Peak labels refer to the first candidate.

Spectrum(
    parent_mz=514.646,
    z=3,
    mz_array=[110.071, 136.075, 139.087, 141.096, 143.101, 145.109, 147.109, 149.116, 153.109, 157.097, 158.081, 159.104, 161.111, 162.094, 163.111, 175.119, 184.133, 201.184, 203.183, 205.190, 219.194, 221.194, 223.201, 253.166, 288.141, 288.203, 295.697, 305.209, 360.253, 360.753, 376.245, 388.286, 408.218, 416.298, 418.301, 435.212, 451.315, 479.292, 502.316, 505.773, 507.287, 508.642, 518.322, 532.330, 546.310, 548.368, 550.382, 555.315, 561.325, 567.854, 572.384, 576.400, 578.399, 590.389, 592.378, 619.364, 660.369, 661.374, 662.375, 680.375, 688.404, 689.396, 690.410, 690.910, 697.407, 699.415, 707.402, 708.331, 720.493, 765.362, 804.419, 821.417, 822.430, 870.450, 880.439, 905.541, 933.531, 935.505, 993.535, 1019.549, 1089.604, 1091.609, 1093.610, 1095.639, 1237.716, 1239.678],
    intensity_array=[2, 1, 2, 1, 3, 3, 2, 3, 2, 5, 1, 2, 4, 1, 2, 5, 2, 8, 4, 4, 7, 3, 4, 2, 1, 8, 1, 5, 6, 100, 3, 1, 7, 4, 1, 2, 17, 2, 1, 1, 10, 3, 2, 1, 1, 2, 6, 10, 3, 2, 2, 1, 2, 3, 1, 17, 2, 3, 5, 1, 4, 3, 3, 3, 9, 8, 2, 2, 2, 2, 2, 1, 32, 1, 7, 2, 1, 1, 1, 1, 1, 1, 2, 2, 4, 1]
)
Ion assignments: y1 +K(+304.21) 451.315; y3 +LR 720.493; y3++ 360.753; y6++ +ISD 518.322; y7++ +V 567.854; b1 +(+304.21)-C 408.218; b2 +V 507.287; b4 +IS 707.402; b5 +D 822.430; b6 +L 935.505; b7 +R 1091.609; b7++ 546.310; y2-NH3 590.389; y2-NH3++ 295.697; b4-H2O 689.396; b5-H2O 804.419; a2 479.292; a3 592.378; p-H2O+++ 508.642; intact tag 305.209
Assignment: (+304.21)-CVISDLRK(+304.21)
ID confidence: 98%
PTMs: an iTRAQ 8-plex tag on the N-terminus and an iTRAQ 8-plex tag on K8
Formula: C53[13C]14H120N18[15N]2O18S
Share of listed intensity explained: 48%
Protein: Argininosuccinate synthase (PTTT1_LOCUS7083, A0A8J9SPG7)
Location: 61-68
Protein's organism: Phaeodactylum tricornutum
Neutral mass: 1540.916 Da
Order not shown by the fragments: I3-S4

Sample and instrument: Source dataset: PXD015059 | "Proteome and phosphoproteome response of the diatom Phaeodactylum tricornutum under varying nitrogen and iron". Origin (species): Phaeodactylum tricornutum. Sample conditions: material: cells. The digesting enzyme was trypsin. Instrument for these spectra: LTQ Orbitrap Velos.